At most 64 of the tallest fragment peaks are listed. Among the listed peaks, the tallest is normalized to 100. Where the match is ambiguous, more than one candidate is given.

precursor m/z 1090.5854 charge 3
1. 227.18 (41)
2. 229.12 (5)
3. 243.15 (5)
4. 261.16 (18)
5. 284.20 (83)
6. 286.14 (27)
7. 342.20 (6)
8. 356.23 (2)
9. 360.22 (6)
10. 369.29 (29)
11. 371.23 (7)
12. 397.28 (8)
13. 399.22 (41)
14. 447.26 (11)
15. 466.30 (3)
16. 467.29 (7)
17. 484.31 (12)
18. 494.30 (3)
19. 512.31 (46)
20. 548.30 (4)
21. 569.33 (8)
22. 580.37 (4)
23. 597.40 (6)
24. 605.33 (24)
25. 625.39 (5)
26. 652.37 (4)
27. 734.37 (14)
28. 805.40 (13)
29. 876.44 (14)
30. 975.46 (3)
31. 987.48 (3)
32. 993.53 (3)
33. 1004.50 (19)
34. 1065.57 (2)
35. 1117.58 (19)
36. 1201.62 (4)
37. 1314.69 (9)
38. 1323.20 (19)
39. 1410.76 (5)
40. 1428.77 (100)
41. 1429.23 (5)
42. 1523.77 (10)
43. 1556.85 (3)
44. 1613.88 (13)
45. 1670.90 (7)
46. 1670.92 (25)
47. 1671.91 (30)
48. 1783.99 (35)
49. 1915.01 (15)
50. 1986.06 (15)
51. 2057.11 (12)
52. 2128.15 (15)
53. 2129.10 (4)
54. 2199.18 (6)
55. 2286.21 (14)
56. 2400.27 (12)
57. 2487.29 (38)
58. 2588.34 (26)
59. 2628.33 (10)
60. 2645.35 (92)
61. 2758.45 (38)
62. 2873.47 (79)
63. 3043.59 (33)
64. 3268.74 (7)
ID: IIGIDLGTSNSAAAAMIGGKPTIIQAAEGTSVGGK (0.99)
Modifications: none
Elemental formula: C140H241N39O48S
Theoretical neutral mass: 3268.7337 Da
Explained intensity: 90%
Backbone bonds with an ion: 29 of 34
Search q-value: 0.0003
Source protein: Chaperone protein DnaK (dnaK, A0A060HMF2)
Protein positions: 4-38
Precursor neutral mass: 3268.734 Da
Residues the ladder does not order: P21-I23, G33-K35
Explained peaks: b2+ (227.18), ID internal (229.12), y3-H2O+ (243.15), y3+ (261.16), b3+ (284.20), GID internal (286.14), IDL internal (342.20), IGGK internal (356.23), y4+ (360.22), a4+ (369.29), b4+ (397.28), IGID internal (399.22), y5+ (447.26), a5+ (484.31), b5-H2O+ (494.30), b5+ (512.31), y6+ (548.30), a6+ (597.40), y7+ (605.33), b6+ (625.39), y8+ (734.37), y9+ (805.40), y10+ (876.44), y11-NH3+ (987.48), y21++ (993.53), y11+ (1004.50), y12+ (1117.58), y14-NH3+ (1314.69), y29++ (1323.20), y15-H2O+ (1410.76), y15+ (1428.77), y16+ (1556.85), y17+ (1613.88), y18+ (1670.90), y19+ (1783.99), y20+ (1915.01), y21+ (1986.06), y22+ (2057.11), y23+ (2128.15), y24+ (2199.18), y25+ (2286.21), y26+ (2400.27), y27+ (2487.29), y28+ (2588.34), y29-NH3+ (2628.33), y29+ (2645.35), y30+ (2758.45), y31+ (2873.47), y33+ (3043.59)

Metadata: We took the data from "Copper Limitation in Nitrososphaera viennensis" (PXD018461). Sample origin: Nitrososphaera viennensis EN76. The sample was digested using trypsin. Instrument = Q Exactive Plus. Processing: isotope clusters collapsed and converted to charge 1; other peaks left as measured.